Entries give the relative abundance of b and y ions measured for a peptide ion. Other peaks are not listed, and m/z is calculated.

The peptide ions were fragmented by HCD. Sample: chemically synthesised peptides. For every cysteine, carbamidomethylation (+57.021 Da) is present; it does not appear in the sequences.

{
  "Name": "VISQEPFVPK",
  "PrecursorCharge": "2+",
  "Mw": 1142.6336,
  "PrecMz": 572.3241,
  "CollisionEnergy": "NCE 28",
  "mz_array": [147.113, 213.160, 244.166, 300.192, 343.234, 422.732, 428.250, 466.248, 490.302, 522.790, 557.293, 587.355, 716.398, 801.414, 844.456, 900.483, 931.488, 1044.572],
  "intensity_array": [5.1, 29.6, 36.6, 4.8, 2.8, 1.6, 1.5, 5.0, 0.8, 7.2, 3.6, 21.1, 17.2, 3.6, 11.3, 4.7, 100.0, 4.9],
  "label": ["y1", "b2", "y2", "b3", "y3", "y7++", "b4", "y8++", "y4", "y9++", "b5", "y5", "y6", "b7", "y7", "b8", "y8", "y9"]
}

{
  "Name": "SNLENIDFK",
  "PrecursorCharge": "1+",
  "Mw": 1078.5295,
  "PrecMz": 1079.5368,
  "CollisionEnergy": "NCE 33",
  "mz_array": [147.113, 202.082, 294.181, 315.166, 409.208, 444.209, 522.292, 558.252, 636.335, 671.336, 765.378, 786.363, 878.462, 933.431],
  "intensity_array": [16.0, 100.0, 75.8, 62.1, 47.6, 39.8, 30.3, 31.1, 39.8, 24.8, 14.9, 6.3, 7.4, 2.4],
  "label": ["y1", "b2", "y2", "b3", "y3", "b4", "y4", "b5", "y5", "b6", "y6", "b7", "y7", "b8"]
}

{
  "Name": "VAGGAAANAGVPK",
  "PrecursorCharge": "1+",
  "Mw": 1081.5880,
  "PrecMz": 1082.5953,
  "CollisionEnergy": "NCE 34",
  "mz_array": [147.113, 171.113, 228.134, 244.166, 285.156, 343.234, 356.193, 400.255, 427.230, 471.293, 498.267, 585.336, 612.310, 656.373, 683.347, 727.410, 740.369, 798.447, 839.437, 855.468, 912.490, 983.527],
  "intensity_array": [5.7, 2.2, 4.3, 100.0, 9.3, 7.2, 29.9, 24.3, 49.9, 28.6, 34.4, 20.0, 26.0, 11.5, 32.4, 7.0, 44.2, 1.3, 23.5, 2.5, 6.5, 3.0],
  "label": ["y1", "b2", "b3", "y2", "b4", "y3", "b5", "y4", "b6", "y5", "b7", "y6", "b8", "y7", "b9", "y8", "b10", "y9", "b11", "y10", "y11", "y12"]
}

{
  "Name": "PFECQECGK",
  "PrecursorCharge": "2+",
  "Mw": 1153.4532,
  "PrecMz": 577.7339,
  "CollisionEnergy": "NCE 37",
  "mz_array": [147.113, 204.134, 245.128, 364.165, 374.171, 493.208, 621.266, 781.297, 910.339, 1057.408],
  "intensity_array": [82.6, 44.4, 58.7, 100.0, 20.3, 43.1, 18.6, 56.2, 70.6, 77.3],
  "label": ["y1", "y2", "b2", "y3", "b3", "y4", "y5", "y6", "y7", "y8"]
}

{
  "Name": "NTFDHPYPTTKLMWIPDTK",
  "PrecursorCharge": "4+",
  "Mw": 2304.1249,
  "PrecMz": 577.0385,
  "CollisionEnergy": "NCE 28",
  "mz_array": [147.113, 216.098, 230.624, 248.160, 445.726, 460.240, 477.595, 564.301, 566.315, 609.987, 616.839, 648.322, 648.329, 667.363, 697.352, 715.889, 731.035, 759.404, 797.421, 845.947, 866.911, 890.444, 923.453, 1003.528],
  "intensity_array": [9.5, 17.0, 11.6, 100.0, 2.0, 77.2, 6.2, 10.2, 1.9, 7.1, 2.8, 13.9, 13.9, 3.1, 48.7, 58.3, 19.2, 23.8, 6.0, 18.2, 3.2, 16.9, 2.8, 8.1],
  "label": ["y1", "b2", "y4++", "y2", "y7++", "y4", "y12+++", "y14+++", "y9++", "y15+++", "y10++", "b16+++", "y16+++", "y11++", "y17+++", "y12++", "y18+++", "y6", "y13++", "y14++", "b14++", "y7", "b15++", "y8"]
}

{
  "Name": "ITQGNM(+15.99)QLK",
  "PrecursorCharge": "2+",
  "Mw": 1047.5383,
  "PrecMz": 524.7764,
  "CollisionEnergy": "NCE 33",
  "mz_array": [147.113, 215.139, 260.197, 388.255, 417.711, 468.234, 535.291, 649.334, 706.355, 789.356, 834.414, 902.440, 935.461],
  "intensity_array": [27.3, 26.0, 10.8, 8.9, 10.0, 14.6, 8.9, 9.6, 100.0, 3.2, 44.6, 2.6, 43.6],
  "label": ["y1", "b2", "y2", "y3", "y7++", "y8++", "y4", "y5", "y6", "b7", "y7", "b8", "y8"]
}